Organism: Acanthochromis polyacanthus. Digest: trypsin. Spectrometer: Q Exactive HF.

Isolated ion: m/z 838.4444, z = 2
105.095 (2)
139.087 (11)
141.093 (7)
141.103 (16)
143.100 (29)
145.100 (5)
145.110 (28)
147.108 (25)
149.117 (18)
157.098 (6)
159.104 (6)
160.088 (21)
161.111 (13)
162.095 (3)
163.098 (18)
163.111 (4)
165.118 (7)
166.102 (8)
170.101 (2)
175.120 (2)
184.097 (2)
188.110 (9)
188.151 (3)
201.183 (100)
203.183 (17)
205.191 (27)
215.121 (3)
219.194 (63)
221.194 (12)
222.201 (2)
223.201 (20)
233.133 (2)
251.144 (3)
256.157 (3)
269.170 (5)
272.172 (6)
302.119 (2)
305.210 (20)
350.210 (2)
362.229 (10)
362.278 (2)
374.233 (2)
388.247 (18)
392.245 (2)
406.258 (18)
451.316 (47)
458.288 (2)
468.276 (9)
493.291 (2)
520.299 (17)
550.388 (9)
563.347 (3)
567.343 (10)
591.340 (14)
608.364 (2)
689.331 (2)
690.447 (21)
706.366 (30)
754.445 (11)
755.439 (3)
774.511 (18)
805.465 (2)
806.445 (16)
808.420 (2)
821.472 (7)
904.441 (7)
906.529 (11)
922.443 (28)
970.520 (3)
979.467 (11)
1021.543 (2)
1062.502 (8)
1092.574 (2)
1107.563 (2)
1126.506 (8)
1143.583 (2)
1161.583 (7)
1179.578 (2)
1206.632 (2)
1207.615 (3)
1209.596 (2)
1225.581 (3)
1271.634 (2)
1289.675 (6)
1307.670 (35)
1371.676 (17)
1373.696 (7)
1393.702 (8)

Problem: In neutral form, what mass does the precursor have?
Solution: 1674.874 Da, obtained as 2 × (m/z − 1.00728).

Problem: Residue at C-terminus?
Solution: K = lysine.

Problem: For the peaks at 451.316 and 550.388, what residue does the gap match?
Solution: The gap comes to 99.072. The residue that fits is valine (V), residue mass 99.068.

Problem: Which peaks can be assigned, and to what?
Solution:
451.316  y(1) +K(itraq8)
550.388  y(2) +V
754.445  y(4) +GM(ox)
970.520  y(6) +TD
406.258  b(1) +(itraq8)-T
520.299  b(2) +N
591.340  b(3) +A
706.366  b(4) +D
922.443  b(6) +TD
979.467  b(7) +G
1126.506  b(8) +M(ox)
1225.581  b(9) +V
690.447  y(4)-CH4SO
1021.543  y(7)-CH4SO
1206.632  y(9)-CH4SO
689.331  b(4)-NH3
904.441  b(6)-H2O
1062.502  b(8)-CH4SO
563.347  a(3)
806.445  p-CH4SO 2+

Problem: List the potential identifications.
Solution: (itraq8)-TNADTDGM(ox)VK(itraq8) (99%)

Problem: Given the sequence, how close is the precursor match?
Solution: Against the calculated m/z of 838.4427, the error is +2.0 ppm.